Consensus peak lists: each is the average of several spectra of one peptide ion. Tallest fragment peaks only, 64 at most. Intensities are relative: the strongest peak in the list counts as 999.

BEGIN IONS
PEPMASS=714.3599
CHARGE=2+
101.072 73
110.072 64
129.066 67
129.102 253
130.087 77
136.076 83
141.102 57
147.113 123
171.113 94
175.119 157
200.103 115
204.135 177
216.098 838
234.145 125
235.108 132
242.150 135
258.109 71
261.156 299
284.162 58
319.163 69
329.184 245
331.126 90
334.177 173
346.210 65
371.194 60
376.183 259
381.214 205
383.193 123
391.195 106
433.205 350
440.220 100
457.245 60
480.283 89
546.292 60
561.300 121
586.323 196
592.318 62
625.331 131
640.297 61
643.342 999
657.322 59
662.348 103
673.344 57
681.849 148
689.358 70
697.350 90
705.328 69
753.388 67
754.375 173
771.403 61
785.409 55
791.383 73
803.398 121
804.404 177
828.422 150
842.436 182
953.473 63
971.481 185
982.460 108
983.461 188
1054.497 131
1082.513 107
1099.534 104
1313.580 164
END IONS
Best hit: TNLQEAQPLGNGK(cm), 99%
Molecular formula: C59H98N18O23 | Share of listed intensity explained: 48% | Protein: Outer membrane porin F (ompF, P02931) | Protein positions: 219-231 | Taxon: Escherichia coli
Ions assigned: 643.342 y6, 216.098 b2, 433.205 y4, 376.183 y3, 329.184 b3, 971.481 y9, 842.436 y8, 754.375 y7-NH3, 242.150 int. LQ, 200.103 int. AQ, 1082.513 y10-NH3, 1099.534 y10, 440.220 b4-NH3, 171.113 int. LG, 101.072 Imm-Q, 258.109 int. QE, 953.473 y9-H2O, 771.403 y7, 640.297 b6-NH3, 371.194 int. LQE, 546.292 y5, 457.245 b4, 657.322 b6

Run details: Taxonomy: Escherichia coli. MS/MS fragmentation: HCD.